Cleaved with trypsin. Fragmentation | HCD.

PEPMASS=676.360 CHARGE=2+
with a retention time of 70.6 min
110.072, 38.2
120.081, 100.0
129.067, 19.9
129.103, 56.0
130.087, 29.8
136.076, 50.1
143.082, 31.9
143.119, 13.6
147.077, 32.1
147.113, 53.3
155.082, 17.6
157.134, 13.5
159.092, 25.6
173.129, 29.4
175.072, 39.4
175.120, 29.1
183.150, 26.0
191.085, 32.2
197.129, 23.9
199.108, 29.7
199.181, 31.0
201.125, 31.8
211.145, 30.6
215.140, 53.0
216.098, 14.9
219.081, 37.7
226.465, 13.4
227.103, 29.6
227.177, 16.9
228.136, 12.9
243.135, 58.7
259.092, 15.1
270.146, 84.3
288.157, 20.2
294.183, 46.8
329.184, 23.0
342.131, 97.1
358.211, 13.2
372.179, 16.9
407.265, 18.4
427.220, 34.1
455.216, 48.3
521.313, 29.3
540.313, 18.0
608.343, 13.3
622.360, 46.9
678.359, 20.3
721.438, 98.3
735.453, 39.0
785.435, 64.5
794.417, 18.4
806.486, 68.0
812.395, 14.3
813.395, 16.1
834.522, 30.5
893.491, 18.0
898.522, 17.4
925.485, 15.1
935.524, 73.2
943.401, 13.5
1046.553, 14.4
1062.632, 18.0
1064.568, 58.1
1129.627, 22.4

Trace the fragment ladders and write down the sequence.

Taking the precursor at m/z 676.360 with its charge of 2+, we get a neutral mass of 1350.705 Da.

Here is the y series, read from the C-terminus and starting from water plus a proton (19.018):
y1 147.113: +128.095 = K
y2 294.183: +147.070 = F
y3 407.265: +113.082 = L/I
y4 521.313: +114.048 = N
y5 622.360: +101.047 = T
y7 806.486: +184.126 = maybe A + L/I; order not shown
y8 935.524: +129.038 = E
y9 1064.568: +129.044 = E
From the end of the y ladder to the whole peptide (MH+): 287.14 = maybe M + R, or T + W; order not shown

b ladder, starting at 1.007 for a proton, read from the N-terminus:
b2 175.072: +174.065 = maybe A + C, or S + S; order not shown
b3 288.157: +113.085 = L/I

Reading, N- to C-terminus: [174.065 Da]LEE[184.126 Da]TNLFK (unresolved stretches are given as masses). I and L are not distinguished.

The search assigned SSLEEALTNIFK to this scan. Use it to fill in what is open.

174.065 = SS (calculated 174.064)
184.126 = AL (calculated 184.121)
Peptide mass: 1350.703 Da (calculated).

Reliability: 99%
Peaks accounted for: 147.113 y(1); 294.183 y(2); 407.265 y(3); 521.313 y(4); 622.360 y(5); 806.486 y(7); 935.524 y(8); 1064.568 y(9); 175.072 b(2); 288.157 b(3); 129.103 y(1)-H2O; 130.087 y(1)-NH3; 1046.553 y(9)-H2O; 270.146 b(3)-H2O; 813.395 b(8)-H2O; 147.077 a(2); 329.184 LTN internal; 372.179 LEE internal; 120.081 imm F